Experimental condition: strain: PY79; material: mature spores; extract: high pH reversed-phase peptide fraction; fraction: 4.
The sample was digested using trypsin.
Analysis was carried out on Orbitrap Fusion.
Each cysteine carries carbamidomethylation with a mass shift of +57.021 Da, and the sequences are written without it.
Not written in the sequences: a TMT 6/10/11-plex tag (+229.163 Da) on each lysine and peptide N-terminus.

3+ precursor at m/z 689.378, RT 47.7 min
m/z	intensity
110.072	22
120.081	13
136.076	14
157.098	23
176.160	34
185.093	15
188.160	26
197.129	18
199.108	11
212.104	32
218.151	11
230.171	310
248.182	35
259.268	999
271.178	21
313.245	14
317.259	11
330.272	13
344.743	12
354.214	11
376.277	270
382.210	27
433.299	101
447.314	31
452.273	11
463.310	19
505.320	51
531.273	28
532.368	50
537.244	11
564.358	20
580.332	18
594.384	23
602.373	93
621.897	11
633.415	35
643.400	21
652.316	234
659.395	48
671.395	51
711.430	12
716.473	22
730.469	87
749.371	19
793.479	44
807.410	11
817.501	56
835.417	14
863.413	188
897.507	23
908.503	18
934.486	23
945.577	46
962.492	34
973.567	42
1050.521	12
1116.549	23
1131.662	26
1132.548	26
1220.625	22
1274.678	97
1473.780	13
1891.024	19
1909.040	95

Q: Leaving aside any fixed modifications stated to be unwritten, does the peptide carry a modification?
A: None to report.

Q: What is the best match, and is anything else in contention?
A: {"YGSDPNVSTVSPTVGK": "99%"}

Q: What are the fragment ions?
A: cleaved tag at 230.171 | y1 at 376.277 | b4 at 652.316 | b6 at 863.413 | y2 at 433.299 | y5 at 730.469 | y6 at 817.501 | y3 at 532.368 | y4 at 633.415 | b9-H2O at 1132.548 | b5 at 749.371 | a6 at 835.417 | immonium Y at 136.076

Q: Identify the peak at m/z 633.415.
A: m/z 633.415 represents y4, namely the last 4 residues (TVGK), charge 1+.